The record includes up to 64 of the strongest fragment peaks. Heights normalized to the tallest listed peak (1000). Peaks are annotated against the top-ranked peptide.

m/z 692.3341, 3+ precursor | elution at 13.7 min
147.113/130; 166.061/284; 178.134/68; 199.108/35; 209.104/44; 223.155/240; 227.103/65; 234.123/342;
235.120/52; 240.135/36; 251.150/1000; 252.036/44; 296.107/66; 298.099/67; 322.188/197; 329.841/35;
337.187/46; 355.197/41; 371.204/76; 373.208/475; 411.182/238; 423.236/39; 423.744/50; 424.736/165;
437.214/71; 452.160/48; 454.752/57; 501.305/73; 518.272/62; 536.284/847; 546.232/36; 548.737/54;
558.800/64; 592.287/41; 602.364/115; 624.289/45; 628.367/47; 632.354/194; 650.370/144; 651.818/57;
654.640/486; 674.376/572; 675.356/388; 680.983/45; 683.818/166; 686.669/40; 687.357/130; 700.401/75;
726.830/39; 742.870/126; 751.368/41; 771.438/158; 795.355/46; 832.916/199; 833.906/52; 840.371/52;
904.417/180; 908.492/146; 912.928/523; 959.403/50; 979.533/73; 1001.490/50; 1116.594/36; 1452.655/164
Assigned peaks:
m/z 147.11: y1
m/z 373.21: y3
m/z 501.31: y4
m/z 700.40: y6
m/z 771.44: y7
m/z 908.49: y8
m/z 454.75: y8(2+)
m/z 979.53: y9
m/z 1116.59: y10
m/z 558.80: y10(2+)
m/z 687.36: y13(2+)
m/z 832.92: y15(2+)
m/z 912.93: y16(2+)
m/z 654.64: y17(3+)
m/z 251.15: b2
m/z 411.18: b3
m/z 959.40: b8
m/z 548.74: b9(2+)
m/z 355.20: y3-18
m/z 742.87: y14-17(2+)
m/z 904.42: y16-17(2+)
m/z 223.16: a2
m/z 199.11: int PE-28
m/z 209.10: int HA
m/z 227.10: int PE
m/z 298.10: int HC[Carbamidomethyl]
m/z 452.16: int C[Carbamidomethyl]YQ
Proposed peptide: LHC[Carbamidomethyl]YQGAEHAHAAQKPEK [confident]
Mods: carbamidomethylation on C3
Calculated mass: 2073.9803 Da
Precursor error: +0.1 ppm
Intensity explained: 50%
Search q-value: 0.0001

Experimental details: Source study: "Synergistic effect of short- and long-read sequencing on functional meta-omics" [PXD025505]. Conditions of this sample: organism: human gut metagenome; material: feces; clinical group: healthy; extract: protein fraction from sequential DNA/RNA/protein extraction, in-gel tryptic digest. For digestion, trypsin was used. Run on Q Exactive HF.